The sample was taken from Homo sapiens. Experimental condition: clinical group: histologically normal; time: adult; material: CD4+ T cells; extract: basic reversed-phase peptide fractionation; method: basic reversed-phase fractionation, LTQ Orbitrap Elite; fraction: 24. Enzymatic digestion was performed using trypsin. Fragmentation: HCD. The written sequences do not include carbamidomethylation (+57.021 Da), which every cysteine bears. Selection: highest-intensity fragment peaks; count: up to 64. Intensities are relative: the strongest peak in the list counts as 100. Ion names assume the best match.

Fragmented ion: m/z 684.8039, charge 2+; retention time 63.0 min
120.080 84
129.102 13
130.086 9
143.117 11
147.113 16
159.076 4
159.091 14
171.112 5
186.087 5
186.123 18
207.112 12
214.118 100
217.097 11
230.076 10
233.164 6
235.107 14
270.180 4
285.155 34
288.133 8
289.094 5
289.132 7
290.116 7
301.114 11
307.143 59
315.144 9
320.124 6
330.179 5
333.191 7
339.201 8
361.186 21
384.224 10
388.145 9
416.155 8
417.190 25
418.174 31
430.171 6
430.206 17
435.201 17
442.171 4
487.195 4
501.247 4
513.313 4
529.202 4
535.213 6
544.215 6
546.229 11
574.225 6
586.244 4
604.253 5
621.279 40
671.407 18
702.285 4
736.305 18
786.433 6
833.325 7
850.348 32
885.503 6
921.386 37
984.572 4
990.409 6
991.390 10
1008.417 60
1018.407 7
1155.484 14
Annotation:
| m/z | ion |
|---|---|
| 147.113 | y1 +K |
| 307.143 | y2 +C |
| 435.201 | y3 +Q |
| 621.279 | y4 +W |
| 736.305 | y5 +D |
| 850.348 | y6 +N |
| 921.386 | y7 +A |
| 1008.417 | y8 +S |
| 1155.484 | y9 +F |
| 214.118 | b2 +(+43.01)-GL |
| 361.186 | b3 +F |
| 129.102 | y1-H2O |
| 130.086 | y1-NH3 |
| 289.132 | y2-H2O |
| 290.116 | y2-NH3 |
| 417.190 | y3-H2O |
| 418.174 | y3-NH3 |
| 604.253 | y4-NH3 |
| 833.325 | y6-NH3 |
| 990.409 | y8-H2O |
| 991.390 | y8-NH3 |
| 430.206 | b4-H2O |
| 501.247 | b5-H2O |
| 186.123 | a2 |
| 333.191 | a3 |
| 159.076 | int. SA |
| 186.087 | int. AN |
| 207.112 | int. FS-CO |
| 217.097 | int. FS-H2O |
| 230.076 | int. ND |
| 235.107 | int. FS |
| 289.094 | int. QC |
| 301.114 | int. AND |
| 315.144 | int. WQ |
| 388.145 | int. SAND |
| 416.155 | int. NDW |
| 430.171 | int. DWQ |
| 487.195 | int. ANDW |
| 544.215 | int. NDWQ |
| 120.080 | imm(F) |
| 159.091 | imm(W) |
Candidates, best first:
#1 (+43.01)-GLFSANDWQCK, probability 99%
Calculated monoisotopic mass: 1367.5928 Da; Backbone bonds with an ion: 9 of 10; Protein match: Zinc finger Ran-binding domain-containing protein 2 (ZRANB2, O95218); Species: Homo sapiens; Observed mass: 1367.593 Da